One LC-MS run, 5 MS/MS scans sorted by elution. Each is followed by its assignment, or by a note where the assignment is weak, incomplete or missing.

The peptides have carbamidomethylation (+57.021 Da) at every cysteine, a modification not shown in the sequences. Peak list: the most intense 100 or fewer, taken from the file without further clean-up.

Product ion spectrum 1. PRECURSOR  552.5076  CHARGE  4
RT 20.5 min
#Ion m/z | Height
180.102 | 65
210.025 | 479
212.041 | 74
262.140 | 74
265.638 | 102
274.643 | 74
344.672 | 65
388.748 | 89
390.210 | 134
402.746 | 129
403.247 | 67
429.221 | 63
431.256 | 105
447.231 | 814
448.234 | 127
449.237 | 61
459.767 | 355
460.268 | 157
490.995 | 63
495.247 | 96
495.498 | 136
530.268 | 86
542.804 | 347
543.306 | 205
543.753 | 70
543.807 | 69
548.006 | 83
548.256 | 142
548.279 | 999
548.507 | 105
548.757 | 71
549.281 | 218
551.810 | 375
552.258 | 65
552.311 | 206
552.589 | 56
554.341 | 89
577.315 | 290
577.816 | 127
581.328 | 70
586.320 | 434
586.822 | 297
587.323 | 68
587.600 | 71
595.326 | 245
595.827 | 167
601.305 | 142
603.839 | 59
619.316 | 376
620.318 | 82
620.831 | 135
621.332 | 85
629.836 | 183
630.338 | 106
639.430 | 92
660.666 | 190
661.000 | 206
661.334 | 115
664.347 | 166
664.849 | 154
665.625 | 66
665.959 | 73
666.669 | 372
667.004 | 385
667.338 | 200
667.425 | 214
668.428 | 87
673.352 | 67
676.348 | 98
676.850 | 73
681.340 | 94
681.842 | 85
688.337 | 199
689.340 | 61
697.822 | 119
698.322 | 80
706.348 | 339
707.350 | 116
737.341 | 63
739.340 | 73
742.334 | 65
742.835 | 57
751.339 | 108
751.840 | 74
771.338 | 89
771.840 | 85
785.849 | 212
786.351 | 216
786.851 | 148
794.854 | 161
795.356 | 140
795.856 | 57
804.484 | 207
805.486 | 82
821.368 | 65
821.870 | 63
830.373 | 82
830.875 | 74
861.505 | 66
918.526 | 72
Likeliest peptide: no peptide assigned
Measured neutral mass: 2206.001 Da

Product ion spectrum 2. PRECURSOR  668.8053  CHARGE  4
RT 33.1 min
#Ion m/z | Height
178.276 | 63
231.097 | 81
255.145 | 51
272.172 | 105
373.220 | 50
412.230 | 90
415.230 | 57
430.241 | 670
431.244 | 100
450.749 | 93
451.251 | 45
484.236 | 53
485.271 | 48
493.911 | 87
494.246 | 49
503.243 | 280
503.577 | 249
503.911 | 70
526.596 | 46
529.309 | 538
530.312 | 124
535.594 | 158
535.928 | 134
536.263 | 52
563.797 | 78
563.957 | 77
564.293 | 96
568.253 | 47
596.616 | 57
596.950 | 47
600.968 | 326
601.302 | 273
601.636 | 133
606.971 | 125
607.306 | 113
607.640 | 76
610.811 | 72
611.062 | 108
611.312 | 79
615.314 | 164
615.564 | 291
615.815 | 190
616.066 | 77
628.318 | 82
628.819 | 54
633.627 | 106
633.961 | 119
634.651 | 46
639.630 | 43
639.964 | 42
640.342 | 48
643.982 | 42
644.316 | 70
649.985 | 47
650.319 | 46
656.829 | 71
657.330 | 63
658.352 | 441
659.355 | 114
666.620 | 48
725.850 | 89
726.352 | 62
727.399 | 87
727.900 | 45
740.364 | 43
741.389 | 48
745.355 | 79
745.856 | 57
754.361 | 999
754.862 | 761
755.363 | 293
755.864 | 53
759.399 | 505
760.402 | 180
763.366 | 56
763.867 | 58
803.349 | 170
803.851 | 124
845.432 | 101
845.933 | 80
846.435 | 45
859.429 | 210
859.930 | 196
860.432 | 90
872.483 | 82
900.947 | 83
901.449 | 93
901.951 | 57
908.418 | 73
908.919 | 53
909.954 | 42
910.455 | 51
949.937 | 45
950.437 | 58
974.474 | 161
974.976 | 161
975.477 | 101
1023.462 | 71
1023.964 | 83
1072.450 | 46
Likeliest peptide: RREHLHAPEEGS(ph)S(ph)GPLTEVGTPR
Est. probability: 0.99
PTMs: phosphorylation on S12 and phosphorylation on S13 | Bond coverage: 13 of 22 | Measured neutral mass: 2671.192 Da
Peak identities:
272.17,y2
373.22,y3
430.24,y4
529.31,y5
658.35,y6
759.40,y7
872.48,y8
485.27,y9++
415.23,b6++
450.75,b7++
563.80,b9++
628.32,b10++
656.83,b11++
1072.45,b18++
255.15,y2-NH3
412.23,y4-H2O
640.34,y6-H2O
741.39,y7-H2O
803.35,b14-H3PO4++
908.42,b16-H3PO4++
1023.46,b18-H3PO4++
644.32,precursor-H3PO4++++
231.10,internal TE
431.24,y4 isotope
451.25,b7++ isotope
530.31,y5 isotope
564.29,b9++ isotope
628.82,b10++ isotope
657.33,b11++ isotope
659.36,y6 isotope
760.40,y7 isotope
803.85,b14-H3PO4++ isotope
908.92,b16-H3PO4++ isotope
1023.96,b18-H3PO4++ isotope

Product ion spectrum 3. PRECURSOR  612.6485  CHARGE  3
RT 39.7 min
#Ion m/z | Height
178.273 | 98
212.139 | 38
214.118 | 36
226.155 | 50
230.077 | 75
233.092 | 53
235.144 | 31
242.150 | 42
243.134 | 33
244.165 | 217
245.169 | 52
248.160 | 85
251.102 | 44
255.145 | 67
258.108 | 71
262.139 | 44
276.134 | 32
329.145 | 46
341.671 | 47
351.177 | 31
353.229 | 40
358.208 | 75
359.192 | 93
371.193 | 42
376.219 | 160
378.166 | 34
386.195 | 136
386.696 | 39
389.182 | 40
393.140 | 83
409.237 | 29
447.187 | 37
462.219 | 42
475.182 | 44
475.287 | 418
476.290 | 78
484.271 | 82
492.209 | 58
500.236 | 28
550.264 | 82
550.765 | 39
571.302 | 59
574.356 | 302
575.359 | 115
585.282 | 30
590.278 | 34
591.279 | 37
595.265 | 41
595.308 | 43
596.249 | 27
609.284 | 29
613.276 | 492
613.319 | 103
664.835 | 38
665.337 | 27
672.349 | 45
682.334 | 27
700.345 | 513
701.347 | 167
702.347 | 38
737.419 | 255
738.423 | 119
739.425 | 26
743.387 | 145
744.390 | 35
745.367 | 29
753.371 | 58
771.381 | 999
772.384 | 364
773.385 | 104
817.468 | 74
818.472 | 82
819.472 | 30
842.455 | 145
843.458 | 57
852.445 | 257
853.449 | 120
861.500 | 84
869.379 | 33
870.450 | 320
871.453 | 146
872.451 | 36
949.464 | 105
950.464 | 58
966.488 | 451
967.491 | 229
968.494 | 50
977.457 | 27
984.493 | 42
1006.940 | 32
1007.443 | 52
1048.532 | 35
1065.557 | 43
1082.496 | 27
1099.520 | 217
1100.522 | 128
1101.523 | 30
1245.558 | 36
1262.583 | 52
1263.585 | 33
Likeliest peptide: no confident match
Measured neutral mass: 1834.924 Da

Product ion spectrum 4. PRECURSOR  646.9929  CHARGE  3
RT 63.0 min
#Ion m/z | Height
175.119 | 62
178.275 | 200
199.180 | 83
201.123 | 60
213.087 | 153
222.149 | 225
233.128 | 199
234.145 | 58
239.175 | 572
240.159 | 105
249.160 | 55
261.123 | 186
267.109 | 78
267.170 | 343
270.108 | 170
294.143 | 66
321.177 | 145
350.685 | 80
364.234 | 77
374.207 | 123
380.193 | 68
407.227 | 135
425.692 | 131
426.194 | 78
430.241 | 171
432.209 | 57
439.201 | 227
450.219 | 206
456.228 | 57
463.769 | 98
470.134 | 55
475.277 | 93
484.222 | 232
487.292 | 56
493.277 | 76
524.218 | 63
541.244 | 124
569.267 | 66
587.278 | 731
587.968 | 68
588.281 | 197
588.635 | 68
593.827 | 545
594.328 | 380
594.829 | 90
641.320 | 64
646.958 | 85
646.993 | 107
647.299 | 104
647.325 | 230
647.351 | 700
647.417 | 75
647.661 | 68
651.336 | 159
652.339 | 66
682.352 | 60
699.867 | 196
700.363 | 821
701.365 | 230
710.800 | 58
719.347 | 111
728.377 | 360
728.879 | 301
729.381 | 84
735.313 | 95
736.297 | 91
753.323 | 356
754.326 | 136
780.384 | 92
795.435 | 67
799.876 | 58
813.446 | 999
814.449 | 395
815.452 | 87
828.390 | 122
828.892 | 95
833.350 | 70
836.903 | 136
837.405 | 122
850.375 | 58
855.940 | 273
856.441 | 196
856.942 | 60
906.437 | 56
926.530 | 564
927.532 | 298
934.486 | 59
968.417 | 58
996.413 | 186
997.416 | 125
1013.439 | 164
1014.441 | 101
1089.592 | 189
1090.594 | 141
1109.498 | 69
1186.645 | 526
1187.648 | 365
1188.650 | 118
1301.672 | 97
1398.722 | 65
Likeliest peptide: none found
Measured neutral mass: 1937.957 Da

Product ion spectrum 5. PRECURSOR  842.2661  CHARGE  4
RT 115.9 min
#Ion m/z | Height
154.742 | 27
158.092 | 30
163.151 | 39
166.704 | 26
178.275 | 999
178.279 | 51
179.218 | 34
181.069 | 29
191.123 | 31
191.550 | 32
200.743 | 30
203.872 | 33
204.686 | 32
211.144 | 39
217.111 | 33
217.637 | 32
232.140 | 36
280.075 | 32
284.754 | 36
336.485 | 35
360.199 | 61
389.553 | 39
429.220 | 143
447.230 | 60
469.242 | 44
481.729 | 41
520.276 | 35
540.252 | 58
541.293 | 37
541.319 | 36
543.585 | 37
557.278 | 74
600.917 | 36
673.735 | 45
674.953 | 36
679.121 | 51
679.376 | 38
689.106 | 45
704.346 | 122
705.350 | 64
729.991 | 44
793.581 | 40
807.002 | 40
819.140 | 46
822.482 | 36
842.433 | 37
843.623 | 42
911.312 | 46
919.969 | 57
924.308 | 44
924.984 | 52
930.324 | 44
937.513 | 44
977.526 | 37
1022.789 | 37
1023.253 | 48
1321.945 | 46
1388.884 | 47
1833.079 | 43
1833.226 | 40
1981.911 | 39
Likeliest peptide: no peptide assigned
Measured neutral mass: 3365.035 Da

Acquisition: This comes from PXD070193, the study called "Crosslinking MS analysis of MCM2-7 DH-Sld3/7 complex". The specimen is from Saccharomyces cerevisiae. Sample details: run type: fraction series; material: purified MCM2-7 double hexamer-Sld3/Sld7 protein complex; treatment: BS3 crosslinking; dose: 5 mM BS3; extract: tryptic peptides, size exclusion enriched crosslinked peptides; fraction: SEC fraction 10. The protease here was trypsin. Recorded on Orbitrap Fusion Lumos.